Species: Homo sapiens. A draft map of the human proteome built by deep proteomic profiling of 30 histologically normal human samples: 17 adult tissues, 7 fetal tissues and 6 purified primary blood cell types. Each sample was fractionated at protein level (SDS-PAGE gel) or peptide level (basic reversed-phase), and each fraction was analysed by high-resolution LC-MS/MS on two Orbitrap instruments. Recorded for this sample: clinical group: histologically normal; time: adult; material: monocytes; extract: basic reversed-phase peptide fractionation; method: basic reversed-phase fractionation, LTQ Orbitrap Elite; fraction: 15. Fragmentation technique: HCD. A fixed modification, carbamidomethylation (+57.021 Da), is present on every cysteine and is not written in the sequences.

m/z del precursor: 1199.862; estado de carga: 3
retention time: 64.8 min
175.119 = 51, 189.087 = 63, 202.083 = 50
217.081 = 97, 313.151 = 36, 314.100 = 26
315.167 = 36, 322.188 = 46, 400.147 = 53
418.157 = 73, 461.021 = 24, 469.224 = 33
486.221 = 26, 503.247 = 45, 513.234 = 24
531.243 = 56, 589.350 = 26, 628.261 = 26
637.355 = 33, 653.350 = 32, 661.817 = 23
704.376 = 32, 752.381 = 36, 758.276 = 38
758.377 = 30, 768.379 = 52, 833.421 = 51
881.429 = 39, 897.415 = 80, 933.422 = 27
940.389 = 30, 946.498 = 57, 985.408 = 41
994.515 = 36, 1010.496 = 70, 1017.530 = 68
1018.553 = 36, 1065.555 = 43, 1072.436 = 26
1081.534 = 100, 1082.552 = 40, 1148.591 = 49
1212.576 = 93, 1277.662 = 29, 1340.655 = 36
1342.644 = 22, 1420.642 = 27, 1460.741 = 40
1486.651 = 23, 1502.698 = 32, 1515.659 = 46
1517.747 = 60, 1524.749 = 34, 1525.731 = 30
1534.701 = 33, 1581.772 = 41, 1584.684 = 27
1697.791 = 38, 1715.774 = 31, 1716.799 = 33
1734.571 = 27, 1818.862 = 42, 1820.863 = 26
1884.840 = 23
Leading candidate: SESNINLCGSHCGVSIGEDGPSQMALEDLAM[+15.9949]FR
Estimated probability: 0.98
Mods: oxidation on M31; Elemental formula: C146H233N43O55S4; Bond coverage: 17 of 32; From protein: Transketolase (TKT, P29401); Residues: 406-438; Protein's organism: Homo sapiens
Peak identities:
175.119 y1
189.087 a2
202.083 internal-SN
217.081 b2
313.151 internal-PSQ
315.167 internal-SNI
322.188 y2
400.147 b4-H2O
418.157 b4
469.224 y3
503.247 a5
513.234 b5-H2O
531.243 b5
589.350 y5-CH4SO
628.261 b6-NH3
653.350 y5
661.817 y11-H2O(2+)
704.376 y6-CH4SO
758.377 b7
768.379 y6
833.421 y7-CH4SO
897.415 y7
933.422 y17-NH3(2+)
946.498 y8-CH4SO
1010.496 y8
1081.534 y9
1212.576 y10
1340.655 y11
1515.659 b14
1517.747 y14-CH4SO
1524.749 y13
1584.684 b15-H2O
1715.774 b16